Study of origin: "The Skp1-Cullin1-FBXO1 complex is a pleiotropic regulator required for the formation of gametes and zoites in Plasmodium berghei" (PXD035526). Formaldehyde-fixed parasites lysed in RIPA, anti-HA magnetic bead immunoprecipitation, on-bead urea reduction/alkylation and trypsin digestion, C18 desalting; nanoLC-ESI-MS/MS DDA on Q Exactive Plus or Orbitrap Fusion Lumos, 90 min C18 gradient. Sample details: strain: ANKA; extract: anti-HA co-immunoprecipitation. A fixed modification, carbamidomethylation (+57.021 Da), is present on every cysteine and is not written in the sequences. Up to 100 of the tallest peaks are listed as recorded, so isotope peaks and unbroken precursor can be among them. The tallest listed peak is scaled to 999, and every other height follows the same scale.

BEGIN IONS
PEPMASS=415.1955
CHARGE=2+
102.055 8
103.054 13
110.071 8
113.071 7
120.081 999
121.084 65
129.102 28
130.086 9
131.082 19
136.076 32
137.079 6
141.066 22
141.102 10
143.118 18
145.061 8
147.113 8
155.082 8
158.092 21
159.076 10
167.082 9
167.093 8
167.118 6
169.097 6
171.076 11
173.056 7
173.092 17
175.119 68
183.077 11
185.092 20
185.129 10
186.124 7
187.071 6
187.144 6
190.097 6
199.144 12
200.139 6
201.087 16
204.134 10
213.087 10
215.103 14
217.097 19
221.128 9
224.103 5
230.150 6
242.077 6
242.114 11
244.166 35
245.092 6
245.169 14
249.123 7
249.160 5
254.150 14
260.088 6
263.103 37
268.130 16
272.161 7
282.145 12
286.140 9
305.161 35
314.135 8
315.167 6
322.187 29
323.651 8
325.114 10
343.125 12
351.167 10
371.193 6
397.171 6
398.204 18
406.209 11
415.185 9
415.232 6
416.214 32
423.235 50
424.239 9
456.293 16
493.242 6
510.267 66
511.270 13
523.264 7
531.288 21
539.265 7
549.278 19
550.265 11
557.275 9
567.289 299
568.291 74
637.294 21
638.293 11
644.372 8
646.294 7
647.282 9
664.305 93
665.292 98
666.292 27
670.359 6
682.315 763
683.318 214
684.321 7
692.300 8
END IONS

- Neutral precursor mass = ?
  That works out to 828.376 Da: (m/z − 1.00728) × 2.

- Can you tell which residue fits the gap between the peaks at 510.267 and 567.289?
  For a gap of 57.022, the match is glycine (G), with residue mass 57.021.

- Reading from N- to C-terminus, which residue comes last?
  The residue is arginine (R).

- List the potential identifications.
  FN(+0.98)GSTFR [confident, 99%]

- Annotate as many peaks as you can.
  * 120.081 = imm. F
* 121.084 = imm. F M+1
* 145.061 = internal GS
* 158.092 = y1-NH3+
* 173.056 = internal N(+0.98)G
* 175.119 = y1+
* 221.128 = internal TF-CO
* 242.077 = internal N(+0.98)GS-H2O
* 245.092 = b2-H2O+
* 249.123 = internal TF
* 260.088 = internal N(+0.98)GS
* 263.103 = b2+
* 305.161 = y2-NH3+
* 322.187 = y2+
* 406.209 = y3-NH3+
* 423.235 = y3+
* 424.239 = y3+ M+1
* 493.242 = y4-NH3+
* 510.267 = y4+
* 511.270 = y4+ M+1
* 549.278 = y5-H2O+
* 550.265 = y5-NH3+
* 567.289 = y5+
* 568.291 = y5+ M+1
* 664.305 = y6-H2O+
* 665.292 = y6-NH3+
* 666.292 = y6-NH3+ M+1
* 682.315 = y6+
* 683.318 = y6+ M+1
* 684.321 = y6+ M+2

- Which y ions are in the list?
  y1, y2, y3, y4, y5 and y6.